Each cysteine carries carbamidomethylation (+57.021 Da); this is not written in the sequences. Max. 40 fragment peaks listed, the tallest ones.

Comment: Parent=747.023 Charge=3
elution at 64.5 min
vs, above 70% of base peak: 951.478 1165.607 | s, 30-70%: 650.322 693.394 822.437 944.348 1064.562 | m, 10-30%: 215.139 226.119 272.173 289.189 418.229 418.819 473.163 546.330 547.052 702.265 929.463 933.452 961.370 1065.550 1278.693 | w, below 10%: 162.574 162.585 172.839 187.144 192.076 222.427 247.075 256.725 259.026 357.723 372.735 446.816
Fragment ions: 187.144 internal IT-CO, 215.139 internal IT, 247.075 b2, 289.189 y3, 418.229 y4, 473.163 internal NDDQ, 546.330 y5, 693.394 y6, 822.437 y7, 944.348 b8-NH3, 951.478 y8, 961.370 b8, 1064.562 y9, 1165.607 y10, 1278.693 y11
First choice: MDKNNDDQITLEEFKEAAK (very high, 99%)
Molecular formula: C94H151N25O36S | Explained intensity: 68% | Bonds covered: 10 of 18 | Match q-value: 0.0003 | Protein: Visinin-like protein 1 (vsnl1a, A0A6P6RMG0) | Residues: 158-176 | Neutral mass: 2238.047 Da | Order not shown by the fragments: M1-D2, K3-Q8, A17-K19

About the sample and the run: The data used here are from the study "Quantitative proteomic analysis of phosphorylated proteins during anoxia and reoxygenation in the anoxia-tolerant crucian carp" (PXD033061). Species: Carassius carassius. Recorded for this sample: material: brain; extract: phosphopeptides (TiO2 enrichment). Enzymatic digestion was performed using trypsin. The instrument used was Q Exactive.